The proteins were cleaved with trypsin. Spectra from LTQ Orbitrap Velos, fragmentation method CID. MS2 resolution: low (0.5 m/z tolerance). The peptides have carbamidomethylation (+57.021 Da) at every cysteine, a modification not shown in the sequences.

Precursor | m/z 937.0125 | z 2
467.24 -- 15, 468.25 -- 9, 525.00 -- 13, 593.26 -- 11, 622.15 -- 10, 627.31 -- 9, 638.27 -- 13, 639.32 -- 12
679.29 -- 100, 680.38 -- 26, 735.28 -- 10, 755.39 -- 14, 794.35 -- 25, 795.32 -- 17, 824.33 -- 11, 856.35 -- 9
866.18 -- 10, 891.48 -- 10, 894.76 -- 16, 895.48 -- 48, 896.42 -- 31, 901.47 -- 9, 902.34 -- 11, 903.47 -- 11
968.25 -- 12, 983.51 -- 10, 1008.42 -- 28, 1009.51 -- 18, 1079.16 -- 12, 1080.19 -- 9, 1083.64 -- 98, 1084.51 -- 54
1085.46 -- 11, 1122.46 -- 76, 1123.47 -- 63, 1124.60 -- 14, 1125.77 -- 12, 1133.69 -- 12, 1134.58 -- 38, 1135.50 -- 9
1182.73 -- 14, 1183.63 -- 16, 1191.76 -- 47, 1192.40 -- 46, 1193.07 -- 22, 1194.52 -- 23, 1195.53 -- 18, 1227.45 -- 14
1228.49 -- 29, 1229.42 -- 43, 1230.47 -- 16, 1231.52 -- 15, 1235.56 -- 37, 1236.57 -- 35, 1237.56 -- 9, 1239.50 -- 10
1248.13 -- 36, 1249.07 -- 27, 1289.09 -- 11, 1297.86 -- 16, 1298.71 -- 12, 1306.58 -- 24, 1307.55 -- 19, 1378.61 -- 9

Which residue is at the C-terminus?
Lysine (K)

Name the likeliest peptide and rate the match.
LLGPDAAINLTDPDGALAK(+8)
Probability correct: 0.99

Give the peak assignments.
y5 at 467.24 | b7 at 638.27 | y7 at 679.29 | y7 M+1 at 680.38 | y8 at 794.35 | y9 at 895.48 | y9 M+1 at 896.42 | y10 at 1008.42 | y10 M+1 at 1009.51 | y11 at 1122.46 | y11 M+1 at 1123.47 | b12 at 1194.52 | b12 M+1 at 1195.53 | y12 at 1235.56 | y12 M+1 at 1236.57 | y13 at 1306.58 | y13 M+1 at 1307.55 | a14 at 1378.61

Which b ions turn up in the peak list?
b7 and b12.

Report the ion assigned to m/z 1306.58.
That's y13 at m/z 1306.58, in other words the last 13 residues (AINLTDPDGALAK), charge 1+.

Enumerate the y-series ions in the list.
y5, y7, y8, y9, y10, y11, y12 and y13.

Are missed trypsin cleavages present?
None present.